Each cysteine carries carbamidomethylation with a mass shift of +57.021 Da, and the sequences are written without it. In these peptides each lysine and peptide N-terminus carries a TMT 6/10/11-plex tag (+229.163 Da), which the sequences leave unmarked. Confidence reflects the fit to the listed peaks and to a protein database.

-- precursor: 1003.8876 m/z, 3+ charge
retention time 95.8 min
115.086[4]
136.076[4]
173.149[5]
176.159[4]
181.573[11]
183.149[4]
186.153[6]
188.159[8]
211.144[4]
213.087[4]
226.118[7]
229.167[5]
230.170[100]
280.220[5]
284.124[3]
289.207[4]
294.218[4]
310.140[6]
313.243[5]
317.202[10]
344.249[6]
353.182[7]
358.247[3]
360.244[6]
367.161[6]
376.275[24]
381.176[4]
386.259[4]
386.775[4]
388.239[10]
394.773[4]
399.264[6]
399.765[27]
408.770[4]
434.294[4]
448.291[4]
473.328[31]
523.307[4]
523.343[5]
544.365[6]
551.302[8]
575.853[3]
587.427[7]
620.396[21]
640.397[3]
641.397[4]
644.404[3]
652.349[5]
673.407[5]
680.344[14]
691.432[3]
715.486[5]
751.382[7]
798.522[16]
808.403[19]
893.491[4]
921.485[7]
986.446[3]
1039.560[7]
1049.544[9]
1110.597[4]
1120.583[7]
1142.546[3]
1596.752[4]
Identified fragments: 376.275: y1 +K, 473.328: y2 +P, 544.365: y3 +A, 673.407: y4 +E, 1039.560: y8, 1110.597: y9 +A, 317.202: b1 +S, 388.239: b2 +A, 551.302: b3 +Y, 680.344: b4 +E, 751.382: b5 +A, 808.403: b6 +G, 921.485: b7 +I, 1049.544: b8 +Q, 1120.583: b9 +A, 289.207: a1, 360.244: a2, 523.307: a3, 652.349: a4, 893.491: a7, 226.118: internal-APG, 284.124: internal-PDA, 310.140: internal-PPD, 367.161: internal-PGPD, 381.176: internal-PPDA, 136.076: imm. Y, 230.170: tag ion
Likeliest peptide: SAYEAGIQALKPPDAPGPDEAPK
Probability: 0.99
PTMs: only the fixed ones
Theoretical neutral mass: 3008.6427 Da
Explained intensity: 59%
Cleavages seen: 15 of 22
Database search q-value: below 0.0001
From protein: Neurabin-2 (Ppp1r9b, Q6R891)
Residues: 21-43
Taxon: Mus musculus
Precursor neutral mass: 3008.641 Da
Order not fixed by the main ion series: L10-D14, P16-D19

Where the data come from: The sample was sourced from Mus musculus. Sample details: strain: C57BL/6J background; material: hippocampus; time: postnatal day 20; extract: total proteome (phospho-enrichment flow-through), high-pH reversed-phase fraction; tmt mix: 5 control and 5 Ndr1/2 double knockout hippocampi; fraction: high-pH fraction 4. Peptides were generated by digestion with trypsin. Instrument: Orbitrap Eclipse (fragmentation by HCD).